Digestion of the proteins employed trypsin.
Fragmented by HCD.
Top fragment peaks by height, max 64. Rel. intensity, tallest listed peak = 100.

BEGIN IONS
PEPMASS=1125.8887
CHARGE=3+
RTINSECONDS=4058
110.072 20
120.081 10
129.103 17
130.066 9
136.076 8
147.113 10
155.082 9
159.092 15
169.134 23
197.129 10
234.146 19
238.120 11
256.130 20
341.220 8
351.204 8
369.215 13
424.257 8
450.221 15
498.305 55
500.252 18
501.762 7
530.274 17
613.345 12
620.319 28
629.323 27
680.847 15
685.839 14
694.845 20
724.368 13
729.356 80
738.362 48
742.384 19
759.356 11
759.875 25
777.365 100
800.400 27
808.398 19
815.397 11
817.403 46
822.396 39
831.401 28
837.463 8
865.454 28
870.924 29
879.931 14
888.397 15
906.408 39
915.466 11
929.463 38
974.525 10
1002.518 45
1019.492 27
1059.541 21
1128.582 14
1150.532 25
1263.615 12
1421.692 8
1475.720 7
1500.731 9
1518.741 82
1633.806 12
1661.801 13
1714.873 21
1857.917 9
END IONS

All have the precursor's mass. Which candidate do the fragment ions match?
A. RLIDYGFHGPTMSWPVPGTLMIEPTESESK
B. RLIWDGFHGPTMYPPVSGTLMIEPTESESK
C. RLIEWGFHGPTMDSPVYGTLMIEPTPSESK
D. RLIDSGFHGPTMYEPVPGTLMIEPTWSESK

RLIDYGFHGPTMSWPVPGTLMIEPTESESK, labeled A.

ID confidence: near certain
Labelled peaks:
immonium H	110.072
immonium F	120.081
y1-H2O	129.103
immonium Y	136.076
y1	147.113
internal-GP	155.082
immonium W	159.092
internal-PV-CO	169.134
internal-PV	197.129
y2	234.146
internal-GPT-H2O	238.120
internal-GPT	256.130
internal-PVPG	351.204
internal-PGTL	369.215
y4	450.221
b4	498.305
internal-PGTLM	500.252
b8++	501.762
b9++	530.274
b11-H2O++	620.319
b11++	629.323
b12-H2O++	685.839
b12++	694.845
b13-H2O++	729.356
b13++	738.362
y7-H2O	759.356
y14++	759.875
y7	777.365
y15-H2O++	800.400
b14-H2O++	822.396
b14++	831.401
a7	837.463
b7	865.454
b15-H2O++	870.924
b15++	879.931
y8-H2O	888.397
y8	906.408
b16++	929.463
a8	974.525
b8	1002.518
y9	1019.492
b9	1059.541
y10	1150.532
y11	1263.615
y13	1421.692
b13	1475.720
y14-H2O	1500.731
y14	1518.741
a14	1633.806
b14	1661.801
y16	1714.873
b16	1857.917